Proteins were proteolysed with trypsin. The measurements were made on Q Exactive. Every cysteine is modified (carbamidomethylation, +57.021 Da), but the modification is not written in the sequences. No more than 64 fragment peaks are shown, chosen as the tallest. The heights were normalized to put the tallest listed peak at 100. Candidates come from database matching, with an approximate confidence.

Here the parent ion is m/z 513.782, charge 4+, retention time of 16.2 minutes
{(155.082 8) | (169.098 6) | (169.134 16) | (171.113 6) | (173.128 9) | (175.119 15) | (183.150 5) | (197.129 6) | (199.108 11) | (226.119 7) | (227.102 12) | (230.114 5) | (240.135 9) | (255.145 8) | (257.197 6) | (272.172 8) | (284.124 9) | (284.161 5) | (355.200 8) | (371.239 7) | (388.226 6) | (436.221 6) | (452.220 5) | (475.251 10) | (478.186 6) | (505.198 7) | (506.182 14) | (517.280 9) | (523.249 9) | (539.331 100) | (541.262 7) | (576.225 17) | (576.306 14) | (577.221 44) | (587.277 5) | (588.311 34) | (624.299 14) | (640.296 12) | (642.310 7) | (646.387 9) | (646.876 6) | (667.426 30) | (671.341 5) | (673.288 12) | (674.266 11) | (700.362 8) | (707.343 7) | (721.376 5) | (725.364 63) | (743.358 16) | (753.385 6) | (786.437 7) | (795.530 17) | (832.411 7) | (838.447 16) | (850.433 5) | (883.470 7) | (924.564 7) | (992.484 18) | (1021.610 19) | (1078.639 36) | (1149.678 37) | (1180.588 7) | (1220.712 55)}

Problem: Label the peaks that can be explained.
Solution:
| m/z | ion |
|---|---|
| 155.082 | internal GP |
| 169.098 | internal PA |
| 169.134 | internal PV-CO |
| 171.113 | a2 |
| 175.119 | y1 |
| 197.129 | internal PV |
| 199.108 | b2 |
| 227.102 | internal PE |
| 255.145 | y2-NH3 |
| 257.197 | internal KK |
| 272.172 | y2 |
| 284.124 | internal GPE |
| 284.161 | internal PVS |
| 355.200 | internal PEK |
| 371.239 | y3 |
| 539.331 | y5 |
| 541.262 | b6-H2O |
| 642.310 | b7-H2O |
| 667.426 | y6 |
| 743.358 | b8-H2O |
| 795.530 | y7 |
| 832.411 | b9 |
| 924.564 | y8 |
| 1021.610 | y9 |
| 1078.639 | y10 |
| 1149.678 | y11 |
| 1220.712 | y12 |

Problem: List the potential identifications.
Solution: TPVSSSTTAAAGPEKKPAVPR, 99%
Probably co-isolated: QPCHAPPLTSGTM[Oxidation]K (3+), giving b2 226.119, y4 452.220, y6 640.296, y7 753.385, y8 850.433